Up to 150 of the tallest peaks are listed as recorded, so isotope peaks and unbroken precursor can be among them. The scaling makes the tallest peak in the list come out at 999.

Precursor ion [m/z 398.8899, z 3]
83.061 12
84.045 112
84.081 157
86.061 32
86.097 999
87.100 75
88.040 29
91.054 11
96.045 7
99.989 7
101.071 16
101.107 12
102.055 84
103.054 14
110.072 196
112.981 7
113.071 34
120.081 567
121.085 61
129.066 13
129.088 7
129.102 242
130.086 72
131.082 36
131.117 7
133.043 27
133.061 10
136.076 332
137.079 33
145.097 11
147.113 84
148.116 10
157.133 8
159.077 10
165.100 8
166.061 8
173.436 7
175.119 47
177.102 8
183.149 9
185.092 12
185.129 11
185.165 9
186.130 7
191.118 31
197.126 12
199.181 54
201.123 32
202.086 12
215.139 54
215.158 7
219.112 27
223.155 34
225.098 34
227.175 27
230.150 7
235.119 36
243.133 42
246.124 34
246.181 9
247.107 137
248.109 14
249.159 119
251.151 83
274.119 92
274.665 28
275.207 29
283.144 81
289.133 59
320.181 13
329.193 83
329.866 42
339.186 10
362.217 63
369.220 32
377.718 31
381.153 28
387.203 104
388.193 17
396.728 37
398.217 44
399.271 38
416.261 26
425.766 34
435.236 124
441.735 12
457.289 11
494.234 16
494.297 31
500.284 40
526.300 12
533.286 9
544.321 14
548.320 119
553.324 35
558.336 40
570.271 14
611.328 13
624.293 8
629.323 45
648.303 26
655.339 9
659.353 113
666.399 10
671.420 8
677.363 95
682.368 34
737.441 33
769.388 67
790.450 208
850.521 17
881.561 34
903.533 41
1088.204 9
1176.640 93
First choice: QYILEIC[Carbamidomethyl]KK, 99%
Modified residues: carbamidomethylation on C7
Share of listed intensity explained: 54%
Cleavages seen: 7 of 8
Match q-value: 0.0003
Protein match: T-complex protein 1 subunit delta (NEMVEDRAFT_v1g176357, A7T288)
Residues whose order the peaks leave open: Q1-Y2
Interpreted peaks: imm. E-H2O at 84.045, imm. K-NH3 at 84.081, imm. L/I at 86.097, imm. L/I iso1 at 87.100, a1 at 101.071, imm. K at 101.107, imm. E at 102.055, y1-H2O at 129.102, y1-NH3 at 130.086, imm. C(cam) at 133.043, imm. Y at 136.076, imm. Y iso1 at 137.079, y1 at 147.113, y1 iso1 at 148.116, internal-IL-CO at 199.181, internal-LE-CO at 215.139, internal-IL at 227.175, internal-LE at 243.133, b2-H2O at 274.119, y4++ at 274.665, y2 at 275.207, internal-C[Carbamidomethyl]K at 289.133, y5++ at 339.186, b3-H2O at 387.203, y3 at 435.236, b4-H2O at 500.284, y4 at 548.320, b5-H2O at 629.323, y5-H2O at 659.353, y5 at 677.363, y6 at 790.450, y7 at 903.533

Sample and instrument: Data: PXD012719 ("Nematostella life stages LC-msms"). This one is from Nematostella vectensis. The digestion used trypsin. The experiment used Q Exactive as its mass spectrometer. Note that fragments of known charge are reported as if singly charged.